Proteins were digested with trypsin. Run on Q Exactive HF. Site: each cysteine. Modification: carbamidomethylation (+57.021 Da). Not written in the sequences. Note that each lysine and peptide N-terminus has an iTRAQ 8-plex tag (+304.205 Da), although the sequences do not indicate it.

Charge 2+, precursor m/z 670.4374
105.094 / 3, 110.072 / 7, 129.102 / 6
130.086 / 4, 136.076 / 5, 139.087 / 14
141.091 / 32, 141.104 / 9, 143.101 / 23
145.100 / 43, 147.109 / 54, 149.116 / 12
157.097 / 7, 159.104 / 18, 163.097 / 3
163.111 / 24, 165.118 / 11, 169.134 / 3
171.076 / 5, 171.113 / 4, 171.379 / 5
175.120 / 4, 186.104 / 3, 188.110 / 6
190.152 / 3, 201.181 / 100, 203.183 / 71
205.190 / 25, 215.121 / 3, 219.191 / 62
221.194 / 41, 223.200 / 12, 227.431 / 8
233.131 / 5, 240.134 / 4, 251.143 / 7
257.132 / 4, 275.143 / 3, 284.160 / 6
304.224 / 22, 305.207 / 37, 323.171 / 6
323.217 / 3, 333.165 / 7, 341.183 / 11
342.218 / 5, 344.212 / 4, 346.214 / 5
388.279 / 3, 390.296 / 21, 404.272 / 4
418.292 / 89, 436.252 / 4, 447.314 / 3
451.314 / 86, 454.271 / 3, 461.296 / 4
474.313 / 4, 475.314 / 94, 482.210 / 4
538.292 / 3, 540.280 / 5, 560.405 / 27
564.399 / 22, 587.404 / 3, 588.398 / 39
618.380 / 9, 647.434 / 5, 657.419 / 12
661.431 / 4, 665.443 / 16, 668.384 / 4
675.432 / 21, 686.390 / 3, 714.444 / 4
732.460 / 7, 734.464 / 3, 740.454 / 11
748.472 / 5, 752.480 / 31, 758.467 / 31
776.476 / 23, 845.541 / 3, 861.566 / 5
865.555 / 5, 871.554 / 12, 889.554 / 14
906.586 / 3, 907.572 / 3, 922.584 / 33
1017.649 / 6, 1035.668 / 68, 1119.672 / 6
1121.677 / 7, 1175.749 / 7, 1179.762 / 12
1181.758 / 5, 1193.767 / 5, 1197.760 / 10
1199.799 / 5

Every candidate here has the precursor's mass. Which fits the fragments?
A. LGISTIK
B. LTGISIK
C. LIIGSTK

Choice A (LGISTIK).

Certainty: 0.99
Ion assignments:
tag ion 305.207
a1 390.296
b1 418.292
a2 447.314
y1 451.314
b2 475.314
a3 560.405
y2 564.399
b3 588.398
y3-H2O 647.434
b4-H2O 657.419
prec-H2O(2+) 661.431
y3 665.443
b4 675.432
y4-H2O 734.464
y4 752.480
b5-H2O 758.467
b5 776.476
a6 861.566
y5 865.555
b6-H2O 871.554
b6 889.554
y6 922.584